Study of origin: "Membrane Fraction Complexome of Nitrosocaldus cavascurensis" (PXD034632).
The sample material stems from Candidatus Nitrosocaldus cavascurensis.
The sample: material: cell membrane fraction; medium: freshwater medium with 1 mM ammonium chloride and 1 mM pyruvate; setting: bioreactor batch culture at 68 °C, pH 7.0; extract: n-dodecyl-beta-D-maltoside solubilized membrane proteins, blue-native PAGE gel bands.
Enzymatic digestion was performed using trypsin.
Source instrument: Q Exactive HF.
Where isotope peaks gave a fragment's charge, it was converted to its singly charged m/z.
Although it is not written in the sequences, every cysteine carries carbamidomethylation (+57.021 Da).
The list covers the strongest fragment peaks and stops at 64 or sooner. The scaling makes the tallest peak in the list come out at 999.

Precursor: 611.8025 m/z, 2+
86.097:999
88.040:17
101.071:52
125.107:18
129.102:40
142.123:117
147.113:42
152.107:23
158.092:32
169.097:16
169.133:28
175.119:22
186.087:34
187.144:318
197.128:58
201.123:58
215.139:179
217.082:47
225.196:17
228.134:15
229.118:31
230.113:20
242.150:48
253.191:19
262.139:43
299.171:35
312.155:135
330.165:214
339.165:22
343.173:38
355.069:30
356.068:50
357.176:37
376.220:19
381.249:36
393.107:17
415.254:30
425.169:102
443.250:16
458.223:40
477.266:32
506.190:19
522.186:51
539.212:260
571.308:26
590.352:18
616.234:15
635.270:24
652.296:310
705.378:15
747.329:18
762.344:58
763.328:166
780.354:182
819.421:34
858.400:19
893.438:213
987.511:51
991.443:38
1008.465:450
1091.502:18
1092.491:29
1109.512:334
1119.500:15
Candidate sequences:
  ITDLQLNM(diox)DK, fairly confident, 90%
Mods: dioxidation on M8; Monoisotopic mass: 1221.5911 Da; Share of listed intensity explained: 86%; Protein's organism: Candidatus Nitrosocaldus; Order not fixed by the main ion series: none
What each peak is:
86.097,immonium L/I
1008.465,y8
1109.512,y9
187.144,a2
652.296,y5
539.212,y4
330.165,b3
893.438,y7
780.354,y6
215.139,b2
763.328,y6-NH3
312.155,b3-H2O
425.169,y3
762.344,y6-H2O
197.128,b2-H2O
201.123,internal DL-CO
101.071,immonium Q
522.186,y4-NH3
242.150,internal LQ
217.082,internal TD
262.139,y2
147.113,y1
129.102,y1-H2O
458.223,internal TDLQ
991.443,y8-NH3
357.176,internal DLQ
229.118,internal DL
415.254,a4
1092.491,y9-NH3
571.308,b5
635.270,y5-NH3
506.190,internal LNM(diox)D
1091.502,y9-H2O
88.040,immonium D
393.107,internal NM(diox)D
443.250,b4
228.134,internal LN